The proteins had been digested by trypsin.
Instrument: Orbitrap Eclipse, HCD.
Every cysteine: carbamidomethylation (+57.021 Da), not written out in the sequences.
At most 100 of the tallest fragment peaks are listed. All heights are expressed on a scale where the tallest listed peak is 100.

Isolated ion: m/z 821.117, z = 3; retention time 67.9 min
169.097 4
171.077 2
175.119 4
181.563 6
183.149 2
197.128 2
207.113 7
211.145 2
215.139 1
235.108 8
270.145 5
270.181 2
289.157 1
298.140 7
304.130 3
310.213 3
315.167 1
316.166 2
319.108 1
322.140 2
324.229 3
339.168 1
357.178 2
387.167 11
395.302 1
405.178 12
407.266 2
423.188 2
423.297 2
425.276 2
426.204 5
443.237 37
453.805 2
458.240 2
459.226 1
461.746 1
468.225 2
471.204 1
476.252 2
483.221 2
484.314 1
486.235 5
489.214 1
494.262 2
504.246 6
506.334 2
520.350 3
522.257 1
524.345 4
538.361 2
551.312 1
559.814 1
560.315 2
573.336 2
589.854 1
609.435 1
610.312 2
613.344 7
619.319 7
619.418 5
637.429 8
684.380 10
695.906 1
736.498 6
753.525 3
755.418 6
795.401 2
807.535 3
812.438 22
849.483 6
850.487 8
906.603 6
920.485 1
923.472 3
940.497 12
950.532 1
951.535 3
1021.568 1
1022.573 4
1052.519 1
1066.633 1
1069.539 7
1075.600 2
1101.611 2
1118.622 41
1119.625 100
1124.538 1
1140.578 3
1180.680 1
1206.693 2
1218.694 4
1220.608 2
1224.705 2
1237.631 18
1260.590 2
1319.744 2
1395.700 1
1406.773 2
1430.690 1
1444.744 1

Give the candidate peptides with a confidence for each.
VPIITIVK[+42.0106]CGTPAEQGAAK[+42.0106]PGNR - 90%

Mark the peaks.
175.119 y1
197.128 b2
270.145 internal TPA
298.140 internal PAE
310.213 b3
319.108 internal CGT
324.229 internal PII
395.302 a4
423.297 b4
425.276 internal PIIT
443.237 y4
453.805 b8^2
483.221 internal PAEQG
484.314 internal TIVK[+42.0106]
489.214 internal K[+42.0106]CGT
506.334 b5-18
524.345 b5
538.361 internal PIITI
609.435 a6
610.312 y12-18^2
613.344 y5
619.319 y12^2
619.418 b6-18
637.429 b6
684.380 y6
736.498 b7
755.418 y7
812.438 y8
906.603 b8
923.472 y9-17
940.497 y9
1052.519 y10-17
1066.633 b9
1069.539 y10
1140.578 y11
1206.693 b11-18
1220.608 y12-17
1224.705 b11
1237.631 y12
1395.700 y14